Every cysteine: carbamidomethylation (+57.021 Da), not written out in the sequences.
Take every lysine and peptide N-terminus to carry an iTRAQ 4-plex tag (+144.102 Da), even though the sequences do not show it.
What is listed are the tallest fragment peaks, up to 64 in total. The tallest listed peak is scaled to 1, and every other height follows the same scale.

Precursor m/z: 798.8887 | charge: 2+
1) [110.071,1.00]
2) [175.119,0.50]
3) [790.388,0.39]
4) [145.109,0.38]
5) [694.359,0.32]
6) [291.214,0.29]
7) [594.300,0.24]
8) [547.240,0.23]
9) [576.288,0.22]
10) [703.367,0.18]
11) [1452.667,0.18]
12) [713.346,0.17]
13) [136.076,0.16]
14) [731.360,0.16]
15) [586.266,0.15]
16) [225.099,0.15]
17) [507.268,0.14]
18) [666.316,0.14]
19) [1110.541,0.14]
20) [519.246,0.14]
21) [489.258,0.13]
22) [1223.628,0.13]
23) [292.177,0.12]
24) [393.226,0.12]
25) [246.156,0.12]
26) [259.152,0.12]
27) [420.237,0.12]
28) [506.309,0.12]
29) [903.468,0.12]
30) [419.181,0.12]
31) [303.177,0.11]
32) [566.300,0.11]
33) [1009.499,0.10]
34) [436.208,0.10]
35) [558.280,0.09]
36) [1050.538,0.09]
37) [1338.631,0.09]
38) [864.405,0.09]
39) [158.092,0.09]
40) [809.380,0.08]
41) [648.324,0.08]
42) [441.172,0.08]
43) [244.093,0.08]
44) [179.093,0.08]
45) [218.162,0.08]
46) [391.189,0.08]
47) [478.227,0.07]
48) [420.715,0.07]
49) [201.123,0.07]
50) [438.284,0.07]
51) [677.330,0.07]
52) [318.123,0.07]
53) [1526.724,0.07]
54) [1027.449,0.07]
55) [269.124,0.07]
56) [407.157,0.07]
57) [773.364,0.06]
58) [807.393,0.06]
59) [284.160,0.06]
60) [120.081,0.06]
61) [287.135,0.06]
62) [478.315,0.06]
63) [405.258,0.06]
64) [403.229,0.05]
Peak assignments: 175.119 (y1 +R); 790.388 (y7); 903.468 (y8 +L); 1050.538 (y9 +F); 1338.631 (y11 +CQ); 259.152 (b1 +N); 419.181 (b2 +C); 547.240 (b3 +Q); 807.393 (b5 +FL); 158.092 (y1-NH3); 318.123 (y2-NH3); 773.364 (y7-NH3); 391.189 (a2); 519.246 (a3); 120.081 (imm F); 145.109 (whole tag)
Suggested sequence: NCQFLPSGTLCR - high
Modified residues: only the fixed ones
Elemental formula: C64[13C]3H109N20[15N]O20S2
Monoisotopic mass: 1595.7670 Da
Mass error: -2.6 ppm
Matched intensity: 28%
Source protein: Disintegrin and metalloproteinase domain-containing protein 29 (Adam29, Q811Q4)
Organism: Mus musculus
Stretches of unproven order: P6-C11

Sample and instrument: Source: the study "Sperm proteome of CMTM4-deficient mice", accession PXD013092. Sample source (organism): Mus musculus. Conditions of this sample: material: sperm; itraq mix: Cmtm4 knockout and wild type. Protease used: trypsin. Note that the instrument was Q Exactive.